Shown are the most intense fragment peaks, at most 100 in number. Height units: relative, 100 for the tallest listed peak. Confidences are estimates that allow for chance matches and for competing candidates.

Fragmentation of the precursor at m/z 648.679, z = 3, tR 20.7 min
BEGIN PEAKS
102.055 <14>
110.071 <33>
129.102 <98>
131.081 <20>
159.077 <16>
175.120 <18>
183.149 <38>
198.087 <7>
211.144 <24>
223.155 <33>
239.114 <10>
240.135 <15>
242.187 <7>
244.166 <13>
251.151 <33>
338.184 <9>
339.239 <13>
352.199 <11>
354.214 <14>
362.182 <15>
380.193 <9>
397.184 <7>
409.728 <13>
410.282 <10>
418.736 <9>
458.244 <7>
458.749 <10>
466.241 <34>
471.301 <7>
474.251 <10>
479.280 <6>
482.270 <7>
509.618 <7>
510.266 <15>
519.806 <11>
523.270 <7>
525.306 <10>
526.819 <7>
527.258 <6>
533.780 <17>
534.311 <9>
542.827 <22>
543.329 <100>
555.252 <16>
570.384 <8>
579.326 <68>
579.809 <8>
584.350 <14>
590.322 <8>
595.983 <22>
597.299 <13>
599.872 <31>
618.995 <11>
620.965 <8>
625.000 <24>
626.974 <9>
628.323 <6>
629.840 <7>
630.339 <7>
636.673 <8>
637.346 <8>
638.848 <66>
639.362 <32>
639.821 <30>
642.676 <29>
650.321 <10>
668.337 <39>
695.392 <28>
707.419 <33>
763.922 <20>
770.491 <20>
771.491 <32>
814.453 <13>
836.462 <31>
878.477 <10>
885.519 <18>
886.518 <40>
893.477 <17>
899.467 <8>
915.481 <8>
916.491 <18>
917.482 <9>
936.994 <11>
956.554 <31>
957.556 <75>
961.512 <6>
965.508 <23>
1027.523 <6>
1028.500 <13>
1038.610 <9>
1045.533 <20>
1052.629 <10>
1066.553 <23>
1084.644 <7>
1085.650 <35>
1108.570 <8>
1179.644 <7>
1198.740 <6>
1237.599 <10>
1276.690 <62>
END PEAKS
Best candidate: ASGTTHLPLTEEKIQYR
How sure: firm, 99%
Molecular formula: C85H138N24O28
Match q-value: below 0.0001
From protein: Sulfatase (Amuc_1755, B2UML7)
Organism: Akkermansia muciniphila
Observed mass: 1943.015 Da
Order taken from the database: G3-T4
Identified fragments: 102.055 (imm(E)), 110.071 (imm(H)), 131.081 (a2), 159.077 (b2), 175.120 (y1), 198.087 (b3-H2O), 338.184 (y2), 352.199 (internal THL), 354.214 (y5++), 397.184 (internal GTTH), 409.728 (y6-H2O++), 418.736 (y6++), 466.241 (y3), 474.251 (y7-H2O++), 527.258 (a6), 533.780 (y8++), 555.252 (b6), 579.326 (y4), 590.322 (y9++), 625.000 (y16+++), 629.840 (y10-H2O++), 630.339 (y10-NH3++), 638.848 (y10++), 642.676 (prec-H2O+++), 650.321 (b7-H2O), 668.337 (b7), 695.392 (y11++), 707.419 (y5), 763.922 (y12++), 814.453 (y13++), 836.462 (y6), 878.477 (b9), 893.477 (y15++), 936.994 (y16++), 961.512 (b10-H2O), 965.508 (y7), 1066.553 (y8), 1108.570 (b11), 1179.644 (y9), 1237.599 (b12), 1276.690 (y10)

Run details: Organism(s): Akkermansia muciniphila ATCC BAA-835. The sample: strain: MucT (ATCC BAA-835); material: cells; medium: basal medium; treatment: vehicle control; time: 21 h. Peptides were generated by digestion with trypsin. Instrument used: Orbitrap Exploris 480. Fragmentation used: HCD.